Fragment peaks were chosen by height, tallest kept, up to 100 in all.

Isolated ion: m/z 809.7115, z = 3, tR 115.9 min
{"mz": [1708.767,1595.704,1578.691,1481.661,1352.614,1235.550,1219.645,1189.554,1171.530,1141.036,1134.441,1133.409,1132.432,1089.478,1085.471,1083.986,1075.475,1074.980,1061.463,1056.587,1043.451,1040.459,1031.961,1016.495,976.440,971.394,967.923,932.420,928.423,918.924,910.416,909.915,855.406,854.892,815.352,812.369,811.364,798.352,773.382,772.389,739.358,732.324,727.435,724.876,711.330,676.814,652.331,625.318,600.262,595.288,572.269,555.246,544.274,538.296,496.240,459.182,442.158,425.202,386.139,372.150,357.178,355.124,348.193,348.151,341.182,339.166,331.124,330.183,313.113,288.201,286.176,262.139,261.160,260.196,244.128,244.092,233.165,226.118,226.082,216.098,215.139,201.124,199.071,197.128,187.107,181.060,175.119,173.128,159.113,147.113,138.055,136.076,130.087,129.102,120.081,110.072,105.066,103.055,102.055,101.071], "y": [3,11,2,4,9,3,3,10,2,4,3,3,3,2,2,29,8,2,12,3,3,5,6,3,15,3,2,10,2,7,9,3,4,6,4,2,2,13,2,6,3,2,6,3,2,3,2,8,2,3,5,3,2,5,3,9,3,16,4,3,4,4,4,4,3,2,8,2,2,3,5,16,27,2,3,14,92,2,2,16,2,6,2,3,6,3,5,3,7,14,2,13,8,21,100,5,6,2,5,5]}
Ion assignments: 101.071 [immonium Q], 102.055 [immonium E], 120.081 [immonium F], 129.102 [y1-H2O], 130.087 [y1-NH3], 136.076 [immonium Y], 147.113 [y1], 173.128 [internal-LS-CO], 201.124 [internal-LS], 216.098 [internal-SQ], 233.165 [a2], 244.092 [internal-QD], 244.128 [y2-H2O], 261.160 [b2], 262.139 [y2], 313.113 [internal-SQD-H2O], 330.183 [b3-H2O], 331.124 [internal-SQD], 348.193 [b3], 357.178 [internal-DQI], 372.150 [internal-QDQ], 425.202 [y3], 459.182 [internal-SQDQ], 595.288 [y9++], 625.318 [y5], 676.814 [y10++], 732.324 [y11-H2O++], 739.358 [b12-H2O++], 772.389 [y6], 798.352 [y12++], 854.892 [y13++], 909.915 [y14-H2O++], 910.416 [y14-NH3++], 918.924 [y14++], 932.420 [y7], 967.923 [y15-NH3++], 976.440 [y15++], 1031.961 [y16-NH3++], 1040.459 [y16++], 1043.451 [y8-H2O], 1061.463 [y8], 1074.980 [b17-NH3++], 1075.475 [y17-NH3++], 1083.986 [y17++], 1171.530 [y9-H2O], 1189.554 [y9], 1352.614 [y10], 1481.661 [y11], 1578.691 [y12-NH3], 1595.704 [y12], 1708.767 [y13]
Sequence: FLSQDQINEYKEC(+57.02)FSLYDK
Reliability: 0.99
Runners-up: n/a
Mods: carbamidomethylation on C13; Calculated monoisotopic mass: 2426.1100 Da; Mass error: +1.1 ppm; Share of listed intensity explained: 78%; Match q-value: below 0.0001; Protein: Calmodulin-like protein 4 (Calml4, Q91WQ9); Position in protein: 4-22; Organism: Mus musculus; Observed mass: 2426.113 Da; Order taken from the database: F1-L2, S15-L16

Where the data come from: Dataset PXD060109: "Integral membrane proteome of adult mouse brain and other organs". Sample: Mus musculus. The sample: genotype: wild type; material: kidney; extract: integral membrane fraction (carbonate-extracted); time: adult. Peptides were produced with trypsin as the protease.